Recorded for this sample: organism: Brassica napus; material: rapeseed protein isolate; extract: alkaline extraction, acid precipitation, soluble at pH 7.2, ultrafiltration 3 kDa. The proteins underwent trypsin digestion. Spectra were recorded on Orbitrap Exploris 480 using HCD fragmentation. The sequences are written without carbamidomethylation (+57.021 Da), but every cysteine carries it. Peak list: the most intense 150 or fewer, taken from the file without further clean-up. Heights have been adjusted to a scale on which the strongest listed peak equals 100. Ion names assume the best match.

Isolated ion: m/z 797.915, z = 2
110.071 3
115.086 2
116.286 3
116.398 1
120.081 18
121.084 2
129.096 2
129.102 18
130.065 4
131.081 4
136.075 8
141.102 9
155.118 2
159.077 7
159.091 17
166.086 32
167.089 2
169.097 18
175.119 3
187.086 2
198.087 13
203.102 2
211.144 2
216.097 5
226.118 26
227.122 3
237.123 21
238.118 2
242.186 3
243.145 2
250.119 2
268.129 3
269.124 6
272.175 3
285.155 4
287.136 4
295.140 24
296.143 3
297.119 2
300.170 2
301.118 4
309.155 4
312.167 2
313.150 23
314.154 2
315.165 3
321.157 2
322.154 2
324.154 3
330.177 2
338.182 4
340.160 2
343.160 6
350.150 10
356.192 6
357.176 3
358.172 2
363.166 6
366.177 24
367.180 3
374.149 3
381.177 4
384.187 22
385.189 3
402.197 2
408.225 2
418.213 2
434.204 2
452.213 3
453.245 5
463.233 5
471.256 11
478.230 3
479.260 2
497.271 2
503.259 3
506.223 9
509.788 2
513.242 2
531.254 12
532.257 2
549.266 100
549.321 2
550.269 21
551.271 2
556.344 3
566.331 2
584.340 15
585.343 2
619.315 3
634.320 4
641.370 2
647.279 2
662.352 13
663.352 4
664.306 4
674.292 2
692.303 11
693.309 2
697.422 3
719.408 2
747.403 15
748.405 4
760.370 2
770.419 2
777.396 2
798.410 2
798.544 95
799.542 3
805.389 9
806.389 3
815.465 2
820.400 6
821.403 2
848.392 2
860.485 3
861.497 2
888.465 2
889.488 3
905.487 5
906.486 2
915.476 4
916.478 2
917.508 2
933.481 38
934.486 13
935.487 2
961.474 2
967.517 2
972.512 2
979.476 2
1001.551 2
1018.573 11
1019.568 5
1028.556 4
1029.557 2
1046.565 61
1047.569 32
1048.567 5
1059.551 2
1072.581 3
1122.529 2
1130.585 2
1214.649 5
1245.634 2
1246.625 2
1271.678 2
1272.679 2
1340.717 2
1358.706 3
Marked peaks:
| m/z | ion |
|---|---|
| 166.086 | y1 +F |
| 237.123 | y2 +A |
| 324.154 | y3 +S |
| 381.177 | y4 +G |
| 452.213 | y5 +A |
| 549.266 | y6 +P |
| 662.352 | y7 +I |
| 242.186 | b2 +LK |
| 471.256 | b5 +GGD |
| 584.340 | b6 +I |
| 747.403 | b7 +Y |
| 933.481 | b8 +W |
| 1046.565 | b9 +I |
| 1214.649 | b11 +PA |
| 1271.678 | b12 +G |
| 1358.706 | b13 +S |
| 363.166 | y4-18 |
| 434.204 | y5-18 |
| 531.254 | y6-18 |
| 453.245 | b5-18 |
| 566.331 | b6-18 |
| 915.476 | b8-18 |
| 1028.556 | b9-18 |
| 556.344 | a6 |
| 719.408 | a7 |
| 905.487 | a8 |
| 1018.573 | a9 |
| 131.081 | SA-28 internal |
| 141.102 | PA-28 internal |
| 159.077 | SA internal |
| 169.097 | PA internal |
| 198.087 | AGS-18 internal |
| 211.144 | IP internal |
| 216.097 | AGS internal |
| 226.118 | PAG internal |
| 243.145 | KGG internal |
| 272.175 | WI-28 internal |
| 287.136 | AGSA internal |
| 300.170 | WI internal |
| 313.150 | PAGS internal |
| 322.154 | YW-28 internal |
| 343.160 | GGDI internal |
| 350.150 | YW internal |
| 358.172 | KGGD internal |
| 384.187 | PAGSA internal |
| 463.233 | IYW internal |
| 120.081 | Imm-F |
| 136.075 | Imm-Y |
| 159.091 | Imm-W |
| 121.084 | Imm-F iso1 |
| 167.089 | y1 iso1 |
| 227.122 | PAG internal iso1 |
| 314.154 | PAGS internal iso1 |
| 385.189 | PAGSA internal iso1 |
| 532.257 | y6-18 iso1 |
| 550.269 | y6 iso1 |
| 551.271 | y6 iso2 |
| 585.343 | b6 iso1 |
| 663.352 | y7 iso1 |
| 748.405 | b7 iso1 |
| 906.486 | a8 iso1 |
| 916.478 | b8-18 iso1 |
| 934.486 | b8 iso1 |
| 935.487 | b8 iso2 |
| 1019.568 | a9 iso1 |
| 1029.557 | b9-18 iso1 |
| 1047.569 | b9 iso1 |
| 1048.567 | b9 iso2 |
| 1272.679 | b12 iso1 |
Potential peptides:
- LKGGDIYWIPAGSAF | secure, 99%
Modifications: none; Theoretical neutral mass: 1593.8191 Da; Share of listed intensity explained: 65%; Bonds covered: 11 of 14; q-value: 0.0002; Specificity: one end was not made by the enzyme